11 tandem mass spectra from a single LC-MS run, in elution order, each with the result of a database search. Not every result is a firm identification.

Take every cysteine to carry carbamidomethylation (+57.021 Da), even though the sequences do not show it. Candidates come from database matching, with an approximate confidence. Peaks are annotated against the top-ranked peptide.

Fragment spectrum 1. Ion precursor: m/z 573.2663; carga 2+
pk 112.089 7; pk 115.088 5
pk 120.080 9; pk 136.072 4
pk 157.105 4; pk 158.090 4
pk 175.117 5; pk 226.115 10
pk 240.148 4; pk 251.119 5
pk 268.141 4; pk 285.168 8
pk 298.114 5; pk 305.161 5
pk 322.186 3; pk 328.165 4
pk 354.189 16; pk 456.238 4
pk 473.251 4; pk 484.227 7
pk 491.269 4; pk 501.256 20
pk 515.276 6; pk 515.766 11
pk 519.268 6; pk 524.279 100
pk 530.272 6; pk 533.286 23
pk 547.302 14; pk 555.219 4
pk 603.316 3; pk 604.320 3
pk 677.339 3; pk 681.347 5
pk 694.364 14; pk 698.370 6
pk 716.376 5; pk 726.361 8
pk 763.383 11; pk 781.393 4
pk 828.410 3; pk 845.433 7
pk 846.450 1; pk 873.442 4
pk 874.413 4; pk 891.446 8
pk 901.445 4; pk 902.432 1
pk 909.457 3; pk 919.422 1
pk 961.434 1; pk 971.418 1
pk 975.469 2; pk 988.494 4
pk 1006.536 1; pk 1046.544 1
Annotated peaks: y1 (175.117); y2 (322.186); y4 (547.302); y5 (694.364); b2 (285.168); b7 (971.418); y1-NH3 (158.090); y2-NH3 (305.161); y4-NH3 (530.272); y5-NH3 (677.339); y6-H3PO4 (763.383); y7-H3PO4 (891.446); b2-NH3 (268.141); b3-H3PO4 (354.189); b4-H3PO4 (501.256); b6-H3PO4 (726.361); b7-H3PO4 (873.442); p-H3PO4 2+ (524.279); immonium F (120.080)
Proposed peptides:
  RQS[Phospho]FPQFR - probable, 95%
Modified residues: phosphorylation on S3
Precursor neutral mass: 1144.518 Da
Stretches of unproven order: R1-Q2, P5-Q6

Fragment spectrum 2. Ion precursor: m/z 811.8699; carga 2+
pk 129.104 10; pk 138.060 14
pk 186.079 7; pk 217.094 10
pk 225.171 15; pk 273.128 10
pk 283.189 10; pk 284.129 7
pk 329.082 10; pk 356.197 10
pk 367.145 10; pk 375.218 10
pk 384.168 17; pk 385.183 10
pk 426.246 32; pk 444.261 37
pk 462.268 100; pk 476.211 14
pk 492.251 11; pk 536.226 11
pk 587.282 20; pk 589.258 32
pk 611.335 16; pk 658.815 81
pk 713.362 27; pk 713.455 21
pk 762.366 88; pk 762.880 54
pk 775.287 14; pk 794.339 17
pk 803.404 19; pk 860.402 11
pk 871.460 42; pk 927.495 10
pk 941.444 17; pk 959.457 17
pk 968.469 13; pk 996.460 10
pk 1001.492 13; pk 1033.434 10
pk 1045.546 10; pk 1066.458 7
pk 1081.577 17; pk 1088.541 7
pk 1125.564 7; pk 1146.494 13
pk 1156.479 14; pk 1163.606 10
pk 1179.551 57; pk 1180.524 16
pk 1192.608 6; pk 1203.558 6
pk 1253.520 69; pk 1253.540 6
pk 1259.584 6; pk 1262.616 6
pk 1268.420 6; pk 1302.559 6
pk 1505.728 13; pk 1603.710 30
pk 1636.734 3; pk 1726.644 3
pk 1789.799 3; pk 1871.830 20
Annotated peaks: none
Proposed peptides: not identified
Precursor neutral mass: 1621.725 Da

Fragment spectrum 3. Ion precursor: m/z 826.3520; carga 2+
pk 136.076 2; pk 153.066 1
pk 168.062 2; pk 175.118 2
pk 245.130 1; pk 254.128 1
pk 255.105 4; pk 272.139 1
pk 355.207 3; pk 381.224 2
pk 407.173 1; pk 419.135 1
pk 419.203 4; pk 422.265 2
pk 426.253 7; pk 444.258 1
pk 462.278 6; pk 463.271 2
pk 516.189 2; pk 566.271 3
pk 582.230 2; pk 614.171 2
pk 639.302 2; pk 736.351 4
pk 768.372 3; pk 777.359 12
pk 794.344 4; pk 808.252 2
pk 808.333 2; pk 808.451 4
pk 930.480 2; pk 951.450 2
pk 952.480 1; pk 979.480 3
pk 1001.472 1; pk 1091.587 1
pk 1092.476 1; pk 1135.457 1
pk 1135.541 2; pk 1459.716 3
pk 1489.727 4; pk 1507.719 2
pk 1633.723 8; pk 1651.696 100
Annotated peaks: none
Proposed peptides: unknown
Precursor neutral mass: 1650.689 Da

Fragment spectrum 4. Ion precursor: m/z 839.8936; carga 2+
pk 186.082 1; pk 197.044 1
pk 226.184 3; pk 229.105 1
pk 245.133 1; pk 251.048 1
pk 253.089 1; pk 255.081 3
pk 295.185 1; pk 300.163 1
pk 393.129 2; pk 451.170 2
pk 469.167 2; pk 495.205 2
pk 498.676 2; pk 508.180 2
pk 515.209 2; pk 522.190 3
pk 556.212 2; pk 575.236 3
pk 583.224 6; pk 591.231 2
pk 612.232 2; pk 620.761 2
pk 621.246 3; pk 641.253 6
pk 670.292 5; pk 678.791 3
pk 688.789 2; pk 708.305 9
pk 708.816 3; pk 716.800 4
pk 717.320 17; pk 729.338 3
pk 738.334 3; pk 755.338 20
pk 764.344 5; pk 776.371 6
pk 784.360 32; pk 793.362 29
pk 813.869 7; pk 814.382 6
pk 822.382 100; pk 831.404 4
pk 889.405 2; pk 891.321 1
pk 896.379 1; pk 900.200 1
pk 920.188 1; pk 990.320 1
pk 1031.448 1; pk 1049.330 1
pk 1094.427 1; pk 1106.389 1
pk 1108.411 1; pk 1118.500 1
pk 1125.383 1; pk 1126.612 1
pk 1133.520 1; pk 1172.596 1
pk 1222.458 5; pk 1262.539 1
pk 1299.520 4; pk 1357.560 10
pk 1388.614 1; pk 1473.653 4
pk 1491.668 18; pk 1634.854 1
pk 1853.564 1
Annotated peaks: none
Proposed peptides: no confident match
Precursor neutral mass: 1677.773 Da

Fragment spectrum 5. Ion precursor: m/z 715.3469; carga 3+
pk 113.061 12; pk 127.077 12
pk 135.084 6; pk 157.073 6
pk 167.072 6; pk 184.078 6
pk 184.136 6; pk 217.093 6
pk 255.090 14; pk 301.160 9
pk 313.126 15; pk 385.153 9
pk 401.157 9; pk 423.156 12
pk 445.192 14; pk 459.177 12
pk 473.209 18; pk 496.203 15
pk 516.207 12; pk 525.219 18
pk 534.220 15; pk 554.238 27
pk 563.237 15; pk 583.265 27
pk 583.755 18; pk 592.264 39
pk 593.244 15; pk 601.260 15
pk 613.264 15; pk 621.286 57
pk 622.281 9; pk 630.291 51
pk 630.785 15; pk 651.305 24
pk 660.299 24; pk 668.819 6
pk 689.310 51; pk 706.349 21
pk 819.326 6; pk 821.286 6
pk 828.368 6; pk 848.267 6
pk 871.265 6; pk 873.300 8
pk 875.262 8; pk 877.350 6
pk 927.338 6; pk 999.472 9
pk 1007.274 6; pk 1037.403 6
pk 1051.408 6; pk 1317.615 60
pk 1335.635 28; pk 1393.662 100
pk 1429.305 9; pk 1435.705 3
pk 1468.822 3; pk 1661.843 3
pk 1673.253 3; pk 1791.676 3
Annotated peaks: none
Proposed peptides: unknown
Precursor neutral mass: 2143.019 Da

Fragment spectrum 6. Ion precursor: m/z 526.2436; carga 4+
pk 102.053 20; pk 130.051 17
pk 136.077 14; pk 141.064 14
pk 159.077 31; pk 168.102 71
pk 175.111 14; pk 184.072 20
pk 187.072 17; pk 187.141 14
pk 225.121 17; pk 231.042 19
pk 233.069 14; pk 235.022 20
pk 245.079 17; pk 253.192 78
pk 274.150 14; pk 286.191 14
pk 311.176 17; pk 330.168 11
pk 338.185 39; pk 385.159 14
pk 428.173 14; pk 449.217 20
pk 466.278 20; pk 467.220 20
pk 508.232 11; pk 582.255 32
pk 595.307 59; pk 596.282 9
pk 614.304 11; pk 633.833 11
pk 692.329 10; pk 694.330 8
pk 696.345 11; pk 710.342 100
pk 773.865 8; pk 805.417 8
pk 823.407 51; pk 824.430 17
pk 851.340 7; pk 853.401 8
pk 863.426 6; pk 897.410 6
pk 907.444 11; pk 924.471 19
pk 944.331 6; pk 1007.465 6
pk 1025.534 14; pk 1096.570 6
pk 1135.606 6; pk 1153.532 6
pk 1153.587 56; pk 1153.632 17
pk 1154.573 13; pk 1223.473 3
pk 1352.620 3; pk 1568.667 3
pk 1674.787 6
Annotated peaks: none
Proposed peptides: none found
Precursor neutral mass: 2100.945 Da

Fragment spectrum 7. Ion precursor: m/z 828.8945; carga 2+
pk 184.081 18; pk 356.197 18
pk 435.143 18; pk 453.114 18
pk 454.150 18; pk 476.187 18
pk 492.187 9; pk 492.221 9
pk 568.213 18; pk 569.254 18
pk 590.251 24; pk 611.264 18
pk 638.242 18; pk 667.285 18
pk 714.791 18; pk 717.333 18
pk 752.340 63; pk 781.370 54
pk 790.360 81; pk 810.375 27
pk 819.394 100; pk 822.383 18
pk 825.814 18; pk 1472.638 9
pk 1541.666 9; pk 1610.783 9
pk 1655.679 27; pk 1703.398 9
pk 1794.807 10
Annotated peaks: none
Proposed peptides: not identified
Precursor neutral mass: 1655.774 Da

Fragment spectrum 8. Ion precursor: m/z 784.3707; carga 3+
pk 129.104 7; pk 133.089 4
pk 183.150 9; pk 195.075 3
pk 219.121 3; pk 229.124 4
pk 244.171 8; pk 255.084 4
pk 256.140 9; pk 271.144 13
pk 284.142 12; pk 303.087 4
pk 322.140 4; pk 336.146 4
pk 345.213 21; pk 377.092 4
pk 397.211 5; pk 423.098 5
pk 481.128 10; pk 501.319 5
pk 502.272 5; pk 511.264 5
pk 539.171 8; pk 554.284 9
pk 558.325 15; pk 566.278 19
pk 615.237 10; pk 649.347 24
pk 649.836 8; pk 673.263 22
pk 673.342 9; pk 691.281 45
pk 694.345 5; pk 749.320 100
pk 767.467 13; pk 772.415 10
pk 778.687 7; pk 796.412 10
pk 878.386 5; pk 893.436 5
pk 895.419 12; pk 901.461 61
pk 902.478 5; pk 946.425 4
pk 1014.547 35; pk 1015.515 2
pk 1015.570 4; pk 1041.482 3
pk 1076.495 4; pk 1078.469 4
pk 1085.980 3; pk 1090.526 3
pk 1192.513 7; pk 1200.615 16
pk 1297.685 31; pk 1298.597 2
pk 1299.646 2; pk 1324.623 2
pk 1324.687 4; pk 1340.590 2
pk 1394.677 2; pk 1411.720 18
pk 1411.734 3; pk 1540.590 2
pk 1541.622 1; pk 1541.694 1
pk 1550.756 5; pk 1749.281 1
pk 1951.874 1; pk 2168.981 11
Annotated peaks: none
Proposed peptides: unidentified
Precursor neutral mass: 2350.090 Da

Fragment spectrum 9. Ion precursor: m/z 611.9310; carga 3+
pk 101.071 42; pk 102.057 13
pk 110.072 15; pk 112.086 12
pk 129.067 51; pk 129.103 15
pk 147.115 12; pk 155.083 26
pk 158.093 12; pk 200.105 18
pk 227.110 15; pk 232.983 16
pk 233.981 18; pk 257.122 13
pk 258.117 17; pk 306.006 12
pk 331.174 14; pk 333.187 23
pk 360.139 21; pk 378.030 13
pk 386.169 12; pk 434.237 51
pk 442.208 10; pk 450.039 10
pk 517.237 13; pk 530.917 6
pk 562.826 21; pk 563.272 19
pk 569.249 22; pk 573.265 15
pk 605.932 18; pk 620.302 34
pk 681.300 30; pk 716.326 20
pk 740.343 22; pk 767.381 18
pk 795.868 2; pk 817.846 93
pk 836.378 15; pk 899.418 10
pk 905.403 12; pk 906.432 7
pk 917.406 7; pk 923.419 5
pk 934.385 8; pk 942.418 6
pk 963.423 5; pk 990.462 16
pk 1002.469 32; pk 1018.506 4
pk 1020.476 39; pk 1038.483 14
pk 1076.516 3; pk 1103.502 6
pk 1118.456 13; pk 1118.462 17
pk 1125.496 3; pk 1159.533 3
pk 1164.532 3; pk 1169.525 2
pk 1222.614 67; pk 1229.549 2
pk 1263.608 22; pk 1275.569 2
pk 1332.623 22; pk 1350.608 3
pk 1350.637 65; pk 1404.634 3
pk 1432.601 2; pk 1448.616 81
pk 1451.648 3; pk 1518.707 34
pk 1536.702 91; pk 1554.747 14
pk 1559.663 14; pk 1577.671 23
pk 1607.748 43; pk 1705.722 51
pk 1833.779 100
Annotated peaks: y3 (333.187); y4 (434.237); y5 (563.272); y6 (620.302); y7 (767.381); y8 (934.385); y10 (1118.456); y12 2+ (681.300); y13 (1448.616); y14 (1577.671); y15 2+ (817.846); y16 (1705.722); y16 3+ (569.249); b2 (129.067); b3 (200.105); b4 (257.122); b5 (386.169); b8 (716.326); y1-NH3 (158.093); y8-H3PO4 (836.378); y9-H3PO4 (923.419); y10-H3PO4 (1020.476); y12-H3PO4 (1263.608); y13-H3PO4 (1350.637); y14-H2O (1559.663); y14-H3PO4 2+ (740.343); y15-H3PO4 (1536.702); y16-H3PO4 (1607.748); a2 (101.071); p-H2O 3+ (605.932); p (1833.779); internal-SSR (331.174); immonium R-NH3 (112.086)
Proposed peptides:
  GAAGESSRPSS[Phospho]FGETTGR - probable, 90%
  GAAGESSRPS[Phospho]SFGETTGR - outside chance, 10%
Too few site-determining ions to place the modification firmly.
Modified residues: phosphorylation on S11
Precursor neutral mass: 1832.771 Da
Stretches of unproven order: G1-A2, S7-R8, P9-S10, T16-R18

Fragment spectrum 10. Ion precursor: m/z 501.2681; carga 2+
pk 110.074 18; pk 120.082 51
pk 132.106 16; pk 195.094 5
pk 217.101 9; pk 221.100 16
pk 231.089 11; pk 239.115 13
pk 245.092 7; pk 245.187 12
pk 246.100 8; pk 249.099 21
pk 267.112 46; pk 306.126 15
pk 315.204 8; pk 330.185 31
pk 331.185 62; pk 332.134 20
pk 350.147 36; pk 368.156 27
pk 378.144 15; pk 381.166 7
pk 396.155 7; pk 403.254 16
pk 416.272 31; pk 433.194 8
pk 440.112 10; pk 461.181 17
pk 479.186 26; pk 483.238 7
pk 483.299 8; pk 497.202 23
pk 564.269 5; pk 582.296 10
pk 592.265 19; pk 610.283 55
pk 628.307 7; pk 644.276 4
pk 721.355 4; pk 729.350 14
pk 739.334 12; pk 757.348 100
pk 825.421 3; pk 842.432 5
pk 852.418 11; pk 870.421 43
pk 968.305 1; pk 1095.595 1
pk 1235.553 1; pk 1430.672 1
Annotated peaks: none
Proposed peptides: unassigned
Precursor neutral mass: 1000.522 Da

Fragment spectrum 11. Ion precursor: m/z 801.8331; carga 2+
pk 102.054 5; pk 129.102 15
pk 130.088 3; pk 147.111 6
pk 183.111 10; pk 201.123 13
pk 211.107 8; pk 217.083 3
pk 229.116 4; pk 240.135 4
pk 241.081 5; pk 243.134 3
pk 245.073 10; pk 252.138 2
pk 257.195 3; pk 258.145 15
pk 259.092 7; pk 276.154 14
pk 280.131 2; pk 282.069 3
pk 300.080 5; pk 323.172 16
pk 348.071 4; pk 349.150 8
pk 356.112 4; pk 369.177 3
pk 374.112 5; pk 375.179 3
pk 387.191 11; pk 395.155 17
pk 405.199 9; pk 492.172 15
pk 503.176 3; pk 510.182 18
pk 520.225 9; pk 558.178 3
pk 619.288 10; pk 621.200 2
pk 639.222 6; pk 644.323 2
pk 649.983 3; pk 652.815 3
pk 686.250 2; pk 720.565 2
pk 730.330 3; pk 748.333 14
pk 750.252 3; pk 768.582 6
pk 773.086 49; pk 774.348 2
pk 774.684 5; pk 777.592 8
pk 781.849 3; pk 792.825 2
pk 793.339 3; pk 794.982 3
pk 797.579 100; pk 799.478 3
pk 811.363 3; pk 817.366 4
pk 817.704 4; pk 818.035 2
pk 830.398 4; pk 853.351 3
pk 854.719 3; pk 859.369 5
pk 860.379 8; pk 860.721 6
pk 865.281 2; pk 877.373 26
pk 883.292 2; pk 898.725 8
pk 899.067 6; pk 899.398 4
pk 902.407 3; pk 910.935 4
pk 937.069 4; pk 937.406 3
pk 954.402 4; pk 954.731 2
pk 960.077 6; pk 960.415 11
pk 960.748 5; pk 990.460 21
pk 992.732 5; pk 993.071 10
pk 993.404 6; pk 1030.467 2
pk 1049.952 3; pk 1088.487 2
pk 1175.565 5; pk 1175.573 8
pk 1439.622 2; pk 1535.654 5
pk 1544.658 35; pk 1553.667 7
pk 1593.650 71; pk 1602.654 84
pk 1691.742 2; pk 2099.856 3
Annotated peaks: y1 (147.111); y2 (276.154); y3 (405.199); y4 (520.225); b2 (258.145); b3 (387.191); y1-H2O (129.102); y1-NH3 (130.088); b2-H2O (240.135); b3-H2O (369.177); b9-NH3 (899.398); a1 (102.054); p-H2O 2+ (792.825); p (1602.654)
Proposed peptides:
  EKEKDGAASS[Phospho]DEEK - outside chance, 25%
  EKEKDGAAS[Phospho]SDEEK - outside chance, 25%
Too few site-determining ions to place the modification firmly.
Precursor neutral mass: 1601.652 Da

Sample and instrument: Phosphopeptide analysis by LC-MS/MS on a TripleTOF 5600; identification with Mascot and label-free quantification with Skyline. The protein sample was treated with trypsin for digestion. Tandem mass spectra were obtained on TripleTOF 5600.